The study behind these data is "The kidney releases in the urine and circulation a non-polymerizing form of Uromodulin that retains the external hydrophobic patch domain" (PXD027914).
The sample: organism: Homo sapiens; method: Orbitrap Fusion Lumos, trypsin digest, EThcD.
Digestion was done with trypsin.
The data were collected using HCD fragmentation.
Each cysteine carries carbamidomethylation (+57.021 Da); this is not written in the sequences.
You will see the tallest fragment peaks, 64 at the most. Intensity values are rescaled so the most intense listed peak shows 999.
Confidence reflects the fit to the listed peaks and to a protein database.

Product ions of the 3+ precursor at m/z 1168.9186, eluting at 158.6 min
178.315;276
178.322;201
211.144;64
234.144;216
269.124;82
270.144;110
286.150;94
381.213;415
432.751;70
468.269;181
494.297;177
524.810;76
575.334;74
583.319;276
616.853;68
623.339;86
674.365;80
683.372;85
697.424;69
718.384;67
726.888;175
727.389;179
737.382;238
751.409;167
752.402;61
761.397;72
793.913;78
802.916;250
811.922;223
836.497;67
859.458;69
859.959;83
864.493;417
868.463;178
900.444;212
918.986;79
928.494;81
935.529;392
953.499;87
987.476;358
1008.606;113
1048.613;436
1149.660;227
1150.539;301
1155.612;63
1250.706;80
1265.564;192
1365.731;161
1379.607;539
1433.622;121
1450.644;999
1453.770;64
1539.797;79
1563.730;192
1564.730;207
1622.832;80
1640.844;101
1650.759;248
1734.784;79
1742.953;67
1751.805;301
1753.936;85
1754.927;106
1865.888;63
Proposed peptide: ERPSLPAIALTTDSSTITSIANDYSYNEIFSK [50%] / ERPSLPALALTTDSSTITSIANDYSYNEIFSK [50%]
I/L variants: identical fragment masses.
Observed mass: 3503.734 Da
Peak labels (first sequence): {"234.144": "y2", "381.213": "y3", "494.297": "y4", "623.339": "y5", "737.382": "y6", "900.444": "y7", "987.476": "y8", "1150.539": "y9", "1265.564": "y10", "1379.607": "y11", "1450.644": "y12", "1563.730": "y13", "1650.759": "y14", "1751.805": "y15", "286.150": "b2", "583.319": "b5", "751.409": "b7", "864.493": "b8", "432.751": "b8++", "935.529": "b9", "468.269": "b9++", "1048.613": "b10", "524.810": "b10++", "1149.660": "b11", "575.334": "b11++", "1250.706": "b12", "1365.731": "b13", "683.372": "b13++", "726.888": "b14++", "1539.797": "b15", "1640.844": "b16", "1753.936": "b17", "1433.622": "y12-NH3", "1734.784": "y15-NH3", "269.124": "b2-NH3", "616.853": "b12-H2O++", "674.365": "b13-H2O++", "761.397": "b15-H2O++", "1622.832": "b16-H2O", "811.922": "b16-H2O++", "868.463": "b17-H2O++", "918.986": "b18-H2O++", "836.497": "a8", "211.144": "int(LP)", "727.389": "b14++ iso1", "1564.730": "y13 iso1", "1754.927": "b17 iso1"}